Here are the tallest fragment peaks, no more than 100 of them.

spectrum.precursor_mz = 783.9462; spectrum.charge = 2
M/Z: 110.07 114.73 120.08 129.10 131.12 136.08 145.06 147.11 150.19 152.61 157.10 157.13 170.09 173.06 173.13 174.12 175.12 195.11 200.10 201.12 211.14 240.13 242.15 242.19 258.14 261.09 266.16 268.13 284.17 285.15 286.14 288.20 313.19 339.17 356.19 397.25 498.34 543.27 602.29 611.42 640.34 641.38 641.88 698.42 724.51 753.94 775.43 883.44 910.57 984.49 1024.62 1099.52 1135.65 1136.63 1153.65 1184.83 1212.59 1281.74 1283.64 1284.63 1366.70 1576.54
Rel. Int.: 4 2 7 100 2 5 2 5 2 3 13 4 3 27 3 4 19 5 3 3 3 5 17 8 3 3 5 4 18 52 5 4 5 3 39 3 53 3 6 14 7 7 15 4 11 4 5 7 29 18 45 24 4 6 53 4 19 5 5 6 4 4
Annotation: 145.06 is a1 | 173.06 is b1 | 175.12 is y1 | 211.14 is int LP | 242.19 is int LK | 258.14 is a2 | 268.13 is b2-H2O | 286.14 is b2 | 288.20 is y2 | 498.34 is y4 | 543.27 is b4 | 611.42 is y5 | 641.38 is y11^2 | 724.51 is y6 | 775.43 is parent-NH3^2 | 910.57 is y8 | 1024.62 is y9 | 1135.65 is y10-H2O | 1136.63 is y10-NH3 | 1153.65 is y10 | 1281.74 is y11
Call: (+43.01)-ELKENGELLPILR
Confidence: 99%
Monoisotopic mass: 1565.8777 Da | Mass error: +0.1 ppm | Bonds covered: 10 of 12 | Species: Homo sapiens | Order taken from the database: G6-E7, P10-I11

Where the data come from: Sample origin: Homo sapiens. Experimental condition: material: cultured cells; fraction: HILIC fraction 9. The proteins had been digested by trypsin. The technique used to fragment the peptides was HCD.